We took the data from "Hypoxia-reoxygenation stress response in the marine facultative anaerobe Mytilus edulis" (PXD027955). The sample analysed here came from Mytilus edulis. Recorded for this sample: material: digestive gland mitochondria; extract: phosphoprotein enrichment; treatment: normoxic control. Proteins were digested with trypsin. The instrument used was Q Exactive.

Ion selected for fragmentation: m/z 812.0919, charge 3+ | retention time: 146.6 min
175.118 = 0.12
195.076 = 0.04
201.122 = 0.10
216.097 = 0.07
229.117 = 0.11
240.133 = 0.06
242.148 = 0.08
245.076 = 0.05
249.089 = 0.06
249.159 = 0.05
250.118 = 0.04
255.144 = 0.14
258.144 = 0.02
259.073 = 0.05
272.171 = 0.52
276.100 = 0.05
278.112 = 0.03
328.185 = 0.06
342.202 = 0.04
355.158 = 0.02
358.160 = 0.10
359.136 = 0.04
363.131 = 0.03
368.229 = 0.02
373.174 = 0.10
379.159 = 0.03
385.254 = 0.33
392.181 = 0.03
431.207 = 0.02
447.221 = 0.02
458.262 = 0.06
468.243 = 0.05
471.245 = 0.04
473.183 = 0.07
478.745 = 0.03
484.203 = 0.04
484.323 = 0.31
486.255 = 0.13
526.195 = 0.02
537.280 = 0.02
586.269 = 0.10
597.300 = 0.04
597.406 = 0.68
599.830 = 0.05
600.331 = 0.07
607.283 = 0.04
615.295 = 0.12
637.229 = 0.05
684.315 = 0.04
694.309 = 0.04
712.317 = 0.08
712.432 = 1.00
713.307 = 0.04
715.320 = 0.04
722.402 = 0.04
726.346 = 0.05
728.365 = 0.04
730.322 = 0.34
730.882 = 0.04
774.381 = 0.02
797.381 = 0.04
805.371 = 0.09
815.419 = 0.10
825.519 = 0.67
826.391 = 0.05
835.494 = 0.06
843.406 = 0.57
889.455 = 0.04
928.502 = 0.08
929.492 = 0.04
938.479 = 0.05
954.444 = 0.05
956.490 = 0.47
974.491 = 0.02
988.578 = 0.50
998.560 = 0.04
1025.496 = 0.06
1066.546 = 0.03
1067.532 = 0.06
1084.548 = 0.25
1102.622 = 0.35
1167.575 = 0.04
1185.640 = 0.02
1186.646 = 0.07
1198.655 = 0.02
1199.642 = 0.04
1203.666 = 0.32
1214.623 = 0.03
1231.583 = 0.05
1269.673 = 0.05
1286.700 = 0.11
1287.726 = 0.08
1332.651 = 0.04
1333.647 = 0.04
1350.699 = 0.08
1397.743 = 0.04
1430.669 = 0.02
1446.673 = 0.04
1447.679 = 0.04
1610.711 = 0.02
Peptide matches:
1. KEDIEDLLQM[Oxidation]TNYIDLVIPR (99%)
Precursor error: +3.2 ppm
Explained intensity: 83%
Cleavages seen: 18 of 19
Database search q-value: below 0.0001
Ions assigned:
ion	m/z
y1	175.118
internal-DI-CO	201.122
internal-TN	216.097
internal-DI	229.117
b2-H2O	240.133
internal-LQ	242.148
internal-ED	245.076
internal-M[Oxidation]T	249.089
internal-NY-CO	250.118
y2-NH3	255.144
b2	258.144
y2	272.171
internal-QM[Oxidation]	276.100
internal-NY	278.112
internal-DLV	328.185
internal-DLL	342.202
b3-H2O	355.158
internal-EDI	358.160
internal-M[Oxidation]TN	363.131
y3-NH3	368.229
b3	373.174
internal-TNY	379.159
y3	385.254
internal-YID	392.181
a4	458.262
b4-H2O	468.243
internal-IEDL	471.245
internal-DIED	473.183
b8++	478.745
y4	484.323
b4	486.255
internal-M[Oxidation]TNY	526.195
y5	597.406
b5	615.295
b6-H2O	712.317
y6	712.432
b12-NH3++	715.320
b6	730.322
y12-H2O++	730.882
b13++	805.371
y7	825.519
b7	843.406
b8-H2O	938.479
b8	956.490
y8	988.578
b17++	1025.496
b9-H2O	1066.546
b9	1084.548
y9	1102.622
y10-NH3	1186.646
y10	1203.666
b10	1231.583
y11-CH4SO	1286.700
y11	1350.699
b12	1446.673
b12 13C	1447.679